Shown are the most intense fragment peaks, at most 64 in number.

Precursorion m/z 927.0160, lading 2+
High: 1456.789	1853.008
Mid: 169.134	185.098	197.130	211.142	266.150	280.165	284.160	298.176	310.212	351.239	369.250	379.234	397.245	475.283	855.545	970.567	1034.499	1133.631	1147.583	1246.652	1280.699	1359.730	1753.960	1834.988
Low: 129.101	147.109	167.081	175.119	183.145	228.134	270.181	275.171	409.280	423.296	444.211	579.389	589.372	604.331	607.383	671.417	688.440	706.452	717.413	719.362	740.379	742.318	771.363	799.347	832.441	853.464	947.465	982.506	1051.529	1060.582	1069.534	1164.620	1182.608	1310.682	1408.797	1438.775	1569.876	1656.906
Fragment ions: y1-18 (129.101); a2 (169.134); b2 (197.130); internal-IP (211.142); b3-18 (266.150); y2 (275.171); internal-PSI-18 (280.165); b3 (284.160); internal-PSI (298.176); internal-PLV (310.212); a4 (369.250); b4-18 (379.234); b4 (397.245); internal-IPLV (423.296); y4 (475.283); a6 (579.389); b6-18 (589.372); y5 (604.331); b6 (607.383); b7-18 (688.440); b7 (706.452); y6 (717.413); y7 (832.441); y8 (947.465); y9 (1034.499); y10 (1147.583); y11 (1246.652); y12 (1359.730); y13-18 (1438.775); y13 (1456.789); y14 (1569.876); y15 (1656.906); y16 (1753.960)
Match: VPSIPLVLSDDLESIQK [99%]
Modifications: none | Elemental formula: C83H141N19O28 | Calculated monoisotopic mass: 1852.0193 Da | Explained intensity: 67% | Backbone bonds with an ion: 14 of 16 | Order taken from the database: S14-I15, Q16-K17

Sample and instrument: Digest: trypsin.